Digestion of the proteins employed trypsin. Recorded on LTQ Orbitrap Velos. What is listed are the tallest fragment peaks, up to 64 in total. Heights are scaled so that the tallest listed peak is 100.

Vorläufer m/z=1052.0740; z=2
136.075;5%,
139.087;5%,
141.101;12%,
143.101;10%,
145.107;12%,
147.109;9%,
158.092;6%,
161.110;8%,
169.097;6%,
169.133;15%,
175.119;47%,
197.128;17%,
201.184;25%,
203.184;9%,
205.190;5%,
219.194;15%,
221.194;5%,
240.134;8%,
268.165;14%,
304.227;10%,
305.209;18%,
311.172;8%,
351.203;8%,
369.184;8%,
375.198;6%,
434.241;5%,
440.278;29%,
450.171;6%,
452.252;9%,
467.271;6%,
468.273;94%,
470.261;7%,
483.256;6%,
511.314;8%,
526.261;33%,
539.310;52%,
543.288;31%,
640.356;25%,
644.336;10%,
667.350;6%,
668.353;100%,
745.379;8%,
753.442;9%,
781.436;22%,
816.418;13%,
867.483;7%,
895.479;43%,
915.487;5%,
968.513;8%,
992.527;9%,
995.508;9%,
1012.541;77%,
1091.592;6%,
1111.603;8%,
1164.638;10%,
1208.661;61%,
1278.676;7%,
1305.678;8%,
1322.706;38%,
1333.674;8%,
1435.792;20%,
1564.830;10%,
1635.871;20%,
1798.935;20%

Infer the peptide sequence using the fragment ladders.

Neutral mass 2102.133 Da (precursor m/z 1052.0740, 2+).

y series from the C-terminal end, starting value H2O + H+ (19.018):
y1 175.119: +156.101 = R
y3 375.198: +200.079 = a gap (could be A + E, in either order)
y5 543.288: +168.090 = a gap (could be A + P, in either order)
y6 644.336: +101.048 = T
y7 745.379: +101.043 = T
y8 816.418: +71.039 = A
y9 915.487: +99.069 = V
y10 1012.541: +97.054 = P
y11 1111.603: +99.062 = V
y12 1208.661: +97.058 = P
y13 1322.706: +114.045 = N
y14 1435.792: +113.086 = L/I
y15 1564.830: +129.038 = E
y16 1635.871: +71.041 = A
MH+ minus the last y ion: 467.27 = Y with the terminal +304.21

We read the b series from the N-terminus, starting from a proton (1.007):
b1 468.273: +467.266 = Y with the terminal +304.21
b2 539.310: +71.037 = A
b3 668.353: +129.043 = E
b4 781.436: +113.083 = L/I
b5 895.479: +114.043 = N
b6 992.527: +97.048 = P
b7 1091.592: +99.065 = V

Sequence with mass gaps: (itraq8)-YAELNPVPVATT<gap 168.090><gap 200.079>R. Any L could be I.

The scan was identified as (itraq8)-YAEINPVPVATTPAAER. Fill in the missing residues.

Gap 168.090 -> PA (168.090)
Gap 200.079 -> AE (200.080)
Whole peptide: calculated 2102.131 Da, measured 2102.133.

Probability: 99%
Explained peaks: 136.075 immonium Y, 141.101 int PA-28, 158.092 y1-17, 169.097 int PA, 169.133 int PV-28, 175.119 y1, 197.128 int PV, 240.134 int PAA, 268.165 int PVA, 305.209 whole tag, 311.172 int NPV, 375.198 y3, 440.278 a1, 468.273 b1, 470.261 int PVATT, 511.314 a2, 526.261 y5-17, 539.310 b2, 543.288 y5, 640.356 a3, 644.336 y6, 668.353 b3, 745.379 y7, 753.442 a4, 781.436 b4, 816.418 y8, 867.483 a5, 895.479 b5, 915.487 y9, 992.527 b6, 995.508 y10-17, 1012.541 y10, 1091.592 b7, 1111.603 y11, 1208.661 y12, 1305.678 y13-17, 1322.706 y13, 1435.792 y14, 1564.830 y15, 1635.871 y16